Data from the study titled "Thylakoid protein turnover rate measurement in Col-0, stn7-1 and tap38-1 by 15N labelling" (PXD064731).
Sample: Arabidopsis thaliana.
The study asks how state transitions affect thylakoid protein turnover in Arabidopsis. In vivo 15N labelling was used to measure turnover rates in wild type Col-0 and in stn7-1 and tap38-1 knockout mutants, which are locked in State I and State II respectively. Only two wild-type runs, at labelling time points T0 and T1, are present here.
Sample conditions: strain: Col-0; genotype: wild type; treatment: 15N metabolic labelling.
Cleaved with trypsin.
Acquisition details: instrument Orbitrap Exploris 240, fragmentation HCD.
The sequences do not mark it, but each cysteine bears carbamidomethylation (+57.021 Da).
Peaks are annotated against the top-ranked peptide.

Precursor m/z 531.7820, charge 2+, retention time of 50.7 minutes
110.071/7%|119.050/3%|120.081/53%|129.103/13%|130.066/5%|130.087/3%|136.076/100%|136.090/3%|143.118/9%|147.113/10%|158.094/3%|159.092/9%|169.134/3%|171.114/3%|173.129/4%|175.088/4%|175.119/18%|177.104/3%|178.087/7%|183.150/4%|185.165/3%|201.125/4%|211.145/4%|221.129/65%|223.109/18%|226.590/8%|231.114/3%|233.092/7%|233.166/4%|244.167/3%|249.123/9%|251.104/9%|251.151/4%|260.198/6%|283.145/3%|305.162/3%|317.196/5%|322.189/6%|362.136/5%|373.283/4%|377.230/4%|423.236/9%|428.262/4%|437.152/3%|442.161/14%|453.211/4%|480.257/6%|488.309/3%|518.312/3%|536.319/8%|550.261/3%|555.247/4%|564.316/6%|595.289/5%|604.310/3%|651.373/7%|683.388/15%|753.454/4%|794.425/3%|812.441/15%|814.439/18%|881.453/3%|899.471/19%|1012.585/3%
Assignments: imm(F) at 120.081; y1-18 at 129.103; y1-17 at 130.087; imm(Y) at 136.076; y1 at 147.113; a2 at 221.129; b2-18 at 231.114; b2 at 249.123; y2 at 260.198; y3 at 373.283; int YYD at 442.161; y4 at 488.309; int YYDI at 555.247; y5 at 651.373; y6 at 814.439
Proposed peptides:
- TFYYDILK, high, 99%
Modified residues: none
Elemental formula: C53H75N9O14
Precursor mass error: +5.7 ppm
Share of listed intensity explained: 52%
Bond coverage: 6 of 7
From protein: Magnesium protoporphyrin IX methyltransferase, chloroplastic (CHLM, Q9SW18)
Location: 250-257
Neutral mass: 1061.549 Da
Order not fixed by the main ion series: T1-F2
Probably mixed in: YSEFLTFR, 2+, precursor 531.76. Ions: y1 at 175.119; b2 at 251.104; y2 at 322.189; y3 at 423.236; y4 at 536.319; y5 at 683.388; y7 at 899.471